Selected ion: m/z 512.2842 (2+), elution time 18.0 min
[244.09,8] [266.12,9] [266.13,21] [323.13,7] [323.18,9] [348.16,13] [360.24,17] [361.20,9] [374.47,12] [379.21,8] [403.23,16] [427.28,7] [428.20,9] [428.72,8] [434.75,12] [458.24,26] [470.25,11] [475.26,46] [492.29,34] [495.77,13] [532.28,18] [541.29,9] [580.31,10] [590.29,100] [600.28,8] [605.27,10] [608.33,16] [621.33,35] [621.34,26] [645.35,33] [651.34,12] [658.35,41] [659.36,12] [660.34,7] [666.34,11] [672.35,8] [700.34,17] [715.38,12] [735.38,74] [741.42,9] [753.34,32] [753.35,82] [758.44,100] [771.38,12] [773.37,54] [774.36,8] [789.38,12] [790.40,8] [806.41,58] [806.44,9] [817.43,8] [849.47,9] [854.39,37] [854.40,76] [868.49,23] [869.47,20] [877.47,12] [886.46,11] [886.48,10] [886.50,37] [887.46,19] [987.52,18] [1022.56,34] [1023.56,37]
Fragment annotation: b2 (266.12), y6(2+) (323.18), b3-H2O (361.20), b3 (379.21), y4 (403.23), b4-NH3 (475.26), b4 (492.29), y5 (532.28), b5 (621.33), y6 (645.35), b6 (735.38), y7-NH3 (741.42), y7 (758.44), b7-NH3 (789.38), b7 (806.41), y8-NH3 (869.47), y8 (886.50), p (1023.56)
Peptide call: HQIIQ[+0.9840]NAAK - high, 99%
Chemical formula: C44H74N14O14; Calculated monoisotopic mass: 1022.5509 Da; Explained intensity: 38%; Bond coverage: 7 of 8; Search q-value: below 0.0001; Order not fixed by the main ion series: A8-K9

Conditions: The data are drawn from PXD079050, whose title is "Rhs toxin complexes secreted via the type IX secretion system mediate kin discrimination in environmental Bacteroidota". The sample derives from Chryseobacterium nematophagum. Recorded for this sample: material: culture supernatant (secreted proteins); genotype: wild type; time: overnight culture; extract: TCA precipitation. enzyme=trypsin. Spectra from timsTOF HT.